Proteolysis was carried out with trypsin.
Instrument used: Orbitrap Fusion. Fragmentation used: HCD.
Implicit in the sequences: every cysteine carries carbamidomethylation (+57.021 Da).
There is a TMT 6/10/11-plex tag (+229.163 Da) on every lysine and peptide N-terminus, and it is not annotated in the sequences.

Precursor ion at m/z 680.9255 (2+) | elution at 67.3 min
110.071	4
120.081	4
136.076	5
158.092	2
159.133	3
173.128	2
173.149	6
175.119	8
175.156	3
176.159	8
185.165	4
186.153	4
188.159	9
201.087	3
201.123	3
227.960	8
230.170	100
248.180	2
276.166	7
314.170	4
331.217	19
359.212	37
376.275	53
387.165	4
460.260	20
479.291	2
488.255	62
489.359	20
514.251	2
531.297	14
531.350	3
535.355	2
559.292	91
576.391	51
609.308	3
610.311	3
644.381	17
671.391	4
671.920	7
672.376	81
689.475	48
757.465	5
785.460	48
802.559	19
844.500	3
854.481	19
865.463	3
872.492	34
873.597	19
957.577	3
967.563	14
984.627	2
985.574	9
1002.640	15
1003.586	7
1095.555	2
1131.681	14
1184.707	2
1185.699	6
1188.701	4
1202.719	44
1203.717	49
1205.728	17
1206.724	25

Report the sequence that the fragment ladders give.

The precursor's neutral mass is 1359.836 Da, given m/z 680.9255 and charge 2+.

y ladder, read from the C-terminal end, beginning with water plus a proton (19.018):
y1 376.275: +357.257 = K(+229.16)
y2 489.359: +113.084 = L/I
y3 576.391: +87.032 = S
y4 689.475: +113.084 = L/I
y5 802.559: +113.084 = L/I
y6 873.597: +71.038 = A
y7 1002.640: +129.043 = E
End of the y ladder to MH+: 358.20 = E with the terminal +229.16

Beginning at a proton (1.007), read the b ions from the N-terminus:
b1 359.212: +358.205 = E with the terminal +229.16
b2 488.255: +129.043 = E
b3 559.292: +71.037 = A
b4 672.376: +113.084 = L/I
b5 785.460: +113.084 = L/I
b6 872.492: +87.032 = S
b7 985.574: +113.082 = L/I
From the last b ion to the whole peptide (MH+, less water): 357.26 = K(+229.16)

Sequence matched: EEAILSLK (theoretical mass 1359.838 Da). Telling L from I takes more than these masses.

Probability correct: 0.99
What each peak is: 230.170 (whole tag); 559.292 (b3); 672.376 (b4); 488.255 (b2); 376.275 (y1); 576.391 (y3); 785.460 (b5); 689.475 (y4); 359.212 (b1); 872.492 (b6); 489.359 (y2); 460.260 (a2); 331.217 (a1); 802.559 (y5); 854.481 (b6-H2O); 873.597 (y6); 644.381 (a4); 1002.640 (y7); 531.297 (a3); 967.563 (b7-H2O); 985.574 (b7); 671.920 (precursor-H2O^2); 757.465 (a5); 314.170 (int EAI); 957.577 (a7); 201.123 (int LS); 844.500 (a6); 201.087 (int EA); 984.627 (y7-H2O); 173.128 (int LS-CO)